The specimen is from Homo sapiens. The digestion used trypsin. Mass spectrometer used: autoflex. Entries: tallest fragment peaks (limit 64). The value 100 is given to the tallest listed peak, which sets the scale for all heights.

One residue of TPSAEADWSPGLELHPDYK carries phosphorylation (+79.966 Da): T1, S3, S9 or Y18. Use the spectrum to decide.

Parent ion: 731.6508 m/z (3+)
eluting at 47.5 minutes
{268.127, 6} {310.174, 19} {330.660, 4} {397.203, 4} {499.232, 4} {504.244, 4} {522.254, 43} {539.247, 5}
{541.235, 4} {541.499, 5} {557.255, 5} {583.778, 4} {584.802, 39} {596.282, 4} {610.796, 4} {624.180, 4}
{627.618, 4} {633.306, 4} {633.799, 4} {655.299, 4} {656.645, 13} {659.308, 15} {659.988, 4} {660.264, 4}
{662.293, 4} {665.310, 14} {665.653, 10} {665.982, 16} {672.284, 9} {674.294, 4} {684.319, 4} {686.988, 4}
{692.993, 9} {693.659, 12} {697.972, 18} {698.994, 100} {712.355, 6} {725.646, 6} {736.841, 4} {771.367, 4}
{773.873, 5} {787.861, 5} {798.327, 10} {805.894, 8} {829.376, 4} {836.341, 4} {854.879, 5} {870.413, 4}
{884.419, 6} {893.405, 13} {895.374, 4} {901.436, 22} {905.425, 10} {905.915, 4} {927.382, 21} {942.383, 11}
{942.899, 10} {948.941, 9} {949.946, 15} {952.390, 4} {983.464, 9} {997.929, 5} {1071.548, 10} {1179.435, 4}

Modified at S9: TPSAEADWS(+79.97)PGLELHPDYK. Compatible with b6 at 557.255 and b7 at 672.284: S9. Not compatible: S3. A fit to b6 at 557.255, b7 at 672.284 and y17^2 at 997.929 is obtained with S9 and not with T1. The site that agrees with y4 at 522.254, y10^2 at 584.802 and y7 at 901.436 is S9 and not Y18.

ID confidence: very strong, 99%
Explained peaks: b3-H2O (268.127), y2 (310.174), y4-H2O (504.244), y4 (522.254), b6-H2O (539.247), b6 (557.255), y10^2 (584.802), y5 (659.308), b7 (672.284), y18^3 (697.972), p-H3PO4^3 (698.994), y12-H3PO4^2 (712.355), p-H2O^3 (725.646), b15^2 (836.341), y7-NH3 (884.419), b17-H3PO4^2 (893.405), y7 (901.436), y16-H3PO4^2 (905.425), b9-H3PO4 (927.382), b17^2 (942.383), y17-H3PO4^2 (948.941), y17^2 (997.929), y9 (1071.548), b11 (1179.435)